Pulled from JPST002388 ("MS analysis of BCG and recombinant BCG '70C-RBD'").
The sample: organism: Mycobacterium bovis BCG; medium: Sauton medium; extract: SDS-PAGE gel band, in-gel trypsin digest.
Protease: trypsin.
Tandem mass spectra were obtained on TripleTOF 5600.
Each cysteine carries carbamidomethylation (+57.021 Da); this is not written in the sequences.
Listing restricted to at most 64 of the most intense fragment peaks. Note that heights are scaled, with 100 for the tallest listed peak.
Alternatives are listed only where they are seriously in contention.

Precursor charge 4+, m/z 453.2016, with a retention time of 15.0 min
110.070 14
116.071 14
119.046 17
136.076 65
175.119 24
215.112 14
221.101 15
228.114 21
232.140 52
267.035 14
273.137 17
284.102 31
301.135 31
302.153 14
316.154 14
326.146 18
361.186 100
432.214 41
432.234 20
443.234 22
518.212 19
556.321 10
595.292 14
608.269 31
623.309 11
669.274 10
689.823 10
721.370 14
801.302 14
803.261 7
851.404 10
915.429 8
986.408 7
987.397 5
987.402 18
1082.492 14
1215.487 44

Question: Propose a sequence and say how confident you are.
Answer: YHTDHM[+15.9949]VSIDYAEGR [secure, 99%]

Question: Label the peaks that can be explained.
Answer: 110.070 = imm(H), 136.076 = imm(Y), 175.119 = y1, 215.112 = y2-NH3, 232.140 = y2, 273.137 = a2, 301.135 = b2, 316.154 = int SID, 361.186 = y3, 432.214 = y4, 595.292 = y5, 608.269 = b10²⁺, 801.302 = b6, 987.397 = b8, 1082.492 = b9-H2O, 1215.487 = b10

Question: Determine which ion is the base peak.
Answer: The identity of the m/z 361.186 peak is y3: the last 3 residues (EGR), charge 1+.

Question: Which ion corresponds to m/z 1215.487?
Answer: Ion: b10. m/z: 1215.487. Corresponds to the first 10 residues (YHTDHMVSID), charge 1+.

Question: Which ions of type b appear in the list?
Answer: b2, b6, b8 and b10.

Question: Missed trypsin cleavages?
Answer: Zero.